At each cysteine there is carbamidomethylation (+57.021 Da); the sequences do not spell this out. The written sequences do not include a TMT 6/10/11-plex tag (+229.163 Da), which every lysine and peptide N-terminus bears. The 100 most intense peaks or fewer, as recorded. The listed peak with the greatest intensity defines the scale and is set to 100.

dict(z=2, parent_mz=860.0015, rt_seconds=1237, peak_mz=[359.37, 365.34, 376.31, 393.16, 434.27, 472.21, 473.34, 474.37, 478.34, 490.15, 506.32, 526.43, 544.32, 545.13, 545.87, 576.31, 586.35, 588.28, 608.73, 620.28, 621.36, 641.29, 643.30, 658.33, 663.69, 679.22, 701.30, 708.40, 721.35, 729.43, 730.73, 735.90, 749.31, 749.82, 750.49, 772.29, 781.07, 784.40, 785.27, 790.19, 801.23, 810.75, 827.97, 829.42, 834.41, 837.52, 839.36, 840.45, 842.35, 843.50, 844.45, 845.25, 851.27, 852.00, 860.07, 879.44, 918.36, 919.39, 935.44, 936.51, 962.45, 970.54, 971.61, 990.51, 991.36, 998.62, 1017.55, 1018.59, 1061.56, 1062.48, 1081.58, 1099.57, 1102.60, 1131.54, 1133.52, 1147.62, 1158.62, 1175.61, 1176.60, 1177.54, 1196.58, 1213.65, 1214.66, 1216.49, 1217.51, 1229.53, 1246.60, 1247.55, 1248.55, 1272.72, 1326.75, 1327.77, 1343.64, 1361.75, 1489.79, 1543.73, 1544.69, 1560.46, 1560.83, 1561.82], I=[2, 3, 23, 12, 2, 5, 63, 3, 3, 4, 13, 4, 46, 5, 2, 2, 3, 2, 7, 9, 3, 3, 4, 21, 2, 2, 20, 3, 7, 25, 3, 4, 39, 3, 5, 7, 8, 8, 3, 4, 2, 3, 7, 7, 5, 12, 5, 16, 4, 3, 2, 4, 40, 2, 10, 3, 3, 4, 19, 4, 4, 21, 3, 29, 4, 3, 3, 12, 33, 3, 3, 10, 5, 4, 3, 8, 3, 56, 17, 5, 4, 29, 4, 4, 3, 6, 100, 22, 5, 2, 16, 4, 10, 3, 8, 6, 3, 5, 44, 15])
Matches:
- YINELQANPAK | 0.99
Molecular formula: C72[13C]8H129N17[15N]2O22
Intensity explained: 49%
Backbone bonds with an ion: 9 of 10
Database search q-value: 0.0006
Observed mass: 1717.988 Da
Ions assigned:
  376.31 y1
  393.16 b1
  478.34 a2
  506.32 b2
  544.32 y3
  545.13 y3 13C
  620.28 b3
  621.36 b3 13C
  658.33 y4
  721.35 a4
  729.43 y5
  749.31 b4
  840.45 y6-NH3
  851.27 prec-H2O 2+
  970.54 y7
  971.61 y7 13C
  990.51 b6
  991.36 b6 13C
  1061.56 b7
  1062.48 b7 13C
  1081.58 y8-H2O
  1099.57 y8
  1147.62 a8
  1158.62 b8-NH3
  1175.61 b8
  1176.60 b8 13C
  1196.58 y9-NH3
  1213.65 y9
  1214.66 y9 13C
  1272.72 b9
  1326.75 y10
  1327.77 y10 13C
  1343.64 b10

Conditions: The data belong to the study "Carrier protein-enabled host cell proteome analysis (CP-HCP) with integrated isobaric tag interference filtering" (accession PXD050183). Biological source: Escherichia coli. Conditions of this sample: strain: DH5-alpha; material: cell lysate digest; medium: LB broth. Digestion was done with trypsin. Instrument used: Orbitrap Fusion. Fragmentation used: CID. Fragment masses are of low resolution, good to about 0.5 m/z.